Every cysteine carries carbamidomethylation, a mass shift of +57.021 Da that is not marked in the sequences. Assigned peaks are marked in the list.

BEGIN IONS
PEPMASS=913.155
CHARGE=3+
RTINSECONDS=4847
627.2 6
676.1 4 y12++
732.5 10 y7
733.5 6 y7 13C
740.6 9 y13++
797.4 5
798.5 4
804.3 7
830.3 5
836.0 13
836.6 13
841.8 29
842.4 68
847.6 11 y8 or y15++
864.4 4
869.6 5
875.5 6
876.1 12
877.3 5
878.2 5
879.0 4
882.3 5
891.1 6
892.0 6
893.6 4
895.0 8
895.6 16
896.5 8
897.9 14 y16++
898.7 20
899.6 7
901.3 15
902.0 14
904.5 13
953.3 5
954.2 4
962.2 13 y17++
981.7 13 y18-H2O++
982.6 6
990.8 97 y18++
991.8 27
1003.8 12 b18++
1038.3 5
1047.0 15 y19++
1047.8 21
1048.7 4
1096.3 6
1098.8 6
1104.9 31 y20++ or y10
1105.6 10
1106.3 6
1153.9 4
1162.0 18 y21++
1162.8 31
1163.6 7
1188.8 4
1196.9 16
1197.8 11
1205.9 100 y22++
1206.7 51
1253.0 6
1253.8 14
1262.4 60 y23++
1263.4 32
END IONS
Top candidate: LTISDDLGQTTLEVFKEDGKTLVSK
Probability: 0.99
Could also be: none found
Mods: none; Molecular formula: C120H201N29O43; Calculated mass: 2736.4433 Da; Share of listed intensity explained: 41%; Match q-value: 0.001

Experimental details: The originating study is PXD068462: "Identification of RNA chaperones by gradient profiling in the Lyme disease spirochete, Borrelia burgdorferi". The sample originates from Borreliella burgdorferi. Sample conditions: run type: fraction series; strain: B31-5A4; material: cell lysate; medium: BSK-II medium; extract: glycerol gradient 10-40% fraction; fraction: fraction 1. Cleavage enzyme: trypsin. Instrument = LTQ Orbitrap Velos; fragmentation = CID. The fragment scans are low resolution (about ±0.5 m/z).